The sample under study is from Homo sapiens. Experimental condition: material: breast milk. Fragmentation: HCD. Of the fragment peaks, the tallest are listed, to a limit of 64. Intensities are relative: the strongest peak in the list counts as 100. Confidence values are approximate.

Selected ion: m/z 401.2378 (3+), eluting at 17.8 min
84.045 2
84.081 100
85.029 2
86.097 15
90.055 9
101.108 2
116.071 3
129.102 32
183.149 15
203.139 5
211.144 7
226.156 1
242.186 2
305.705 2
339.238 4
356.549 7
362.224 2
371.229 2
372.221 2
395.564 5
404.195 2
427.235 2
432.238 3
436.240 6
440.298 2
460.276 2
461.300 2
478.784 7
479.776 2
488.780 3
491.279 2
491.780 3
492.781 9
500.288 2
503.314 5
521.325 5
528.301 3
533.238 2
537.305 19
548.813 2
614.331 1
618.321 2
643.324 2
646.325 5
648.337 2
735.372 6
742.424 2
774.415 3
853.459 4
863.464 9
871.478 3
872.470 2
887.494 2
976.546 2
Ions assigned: 90.055 y1 | 203.139 y2 | 460.276 y4 | 648.337 y6 | 735.372 y7 | 863.464 y8 | 432.238 y8^2+ | 976.546 y9 | 488.780 y9^2+ | 537.305 y10^2+ | 226.156 b2 | 339.238 b3 | 742.424 b7 | 500.288 b9^2+ | 479.776 y9-H2O^2+ | 528.301 y10-H2O^2+ | 491.279 b9-H2O^2+ | 491.780 b9-NH3^2+ | 101.108 a1 | 395.564 precursor-NH3^3+ | 371.229 int(KEL) | 404.195 int(KSGM) | 614.331 int(PLKSGM) | 84.045 immonium E-H2O | 84.081 immonium K-NH3 | 86.097 immonium L/I
Candidate sequences:
1) KPLKSGMKELA: 98%
Modifications: none
Elemental formula: C53H96N14O15S
Calculated monoisotopic mass: 1200.6900 Da
Mass error: +1.3 ppm
Matched intensity: 60%
From protein: Insulin-like growth factor-binding protein 2 (IGFBP2, P18065)
Residues: 179-189
Taxon: Homo sapiens
Observed mass: 1200.692 Da